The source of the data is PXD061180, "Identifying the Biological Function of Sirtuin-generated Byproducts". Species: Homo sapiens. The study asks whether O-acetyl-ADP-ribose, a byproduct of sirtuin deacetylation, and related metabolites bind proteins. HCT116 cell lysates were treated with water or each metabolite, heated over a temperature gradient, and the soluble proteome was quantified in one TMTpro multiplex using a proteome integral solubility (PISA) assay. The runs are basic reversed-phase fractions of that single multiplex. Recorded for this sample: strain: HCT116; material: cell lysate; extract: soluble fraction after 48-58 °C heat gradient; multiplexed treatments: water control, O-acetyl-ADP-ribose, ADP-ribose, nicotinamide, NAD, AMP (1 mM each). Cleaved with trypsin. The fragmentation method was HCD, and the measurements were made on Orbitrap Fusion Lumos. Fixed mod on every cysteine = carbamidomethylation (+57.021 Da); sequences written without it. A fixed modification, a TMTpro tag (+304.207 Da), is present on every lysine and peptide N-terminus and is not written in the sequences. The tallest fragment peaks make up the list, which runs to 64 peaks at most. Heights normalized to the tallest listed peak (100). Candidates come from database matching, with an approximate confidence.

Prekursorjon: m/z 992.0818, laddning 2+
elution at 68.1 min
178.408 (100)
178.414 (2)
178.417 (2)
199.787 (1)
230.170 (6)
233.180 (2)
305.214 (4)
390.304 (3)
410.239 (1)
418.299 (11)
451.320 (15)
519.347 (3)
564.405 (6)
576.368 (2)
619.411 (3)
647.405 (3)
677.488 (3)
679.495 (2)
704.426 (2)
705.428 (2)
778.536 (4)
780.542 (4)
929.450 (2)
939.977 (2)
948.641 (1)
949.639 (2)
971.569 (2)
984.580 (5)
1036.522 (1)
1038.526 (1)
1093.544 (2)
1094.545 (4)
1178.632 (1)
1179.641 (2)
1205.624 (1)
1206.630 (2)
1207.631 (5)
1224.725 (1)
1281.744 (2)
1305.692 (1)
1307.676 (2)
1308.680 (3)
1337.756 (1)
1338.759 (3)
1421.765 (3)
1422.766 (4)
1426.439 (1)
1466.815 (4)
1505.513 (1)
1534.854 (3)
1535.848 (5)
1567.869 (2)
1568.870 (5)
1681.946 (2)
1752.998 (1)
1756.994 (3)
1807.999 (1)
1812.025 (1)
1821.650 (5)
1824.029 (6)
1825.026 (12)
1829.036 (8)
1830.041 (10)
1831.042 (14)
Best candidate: LTGAGGGGCGITLLK - 99%
Mods: only the fixed ones; Calculated monoisotopic mass: 1982.1480 Da; Error: +0.5 ppm; Share of listed intensity explained: 20%; Bond coverage: 10 of 14; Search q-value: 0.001; Protein: Mevalonate kinase (MVK, Q03426); Measured neutral mass: 1982.149 Da
Assigned peaks: y1 451.320, y2 564.405, y3 677.488, y4 778.536, y6 948.641, b1 418.299, b2 519.347, b3 576.368, b4 647.405, b5 704.426, b11 1205.624, a1 390.304, a4 619.411, cleaved tag 305.214, b11+i 1206.630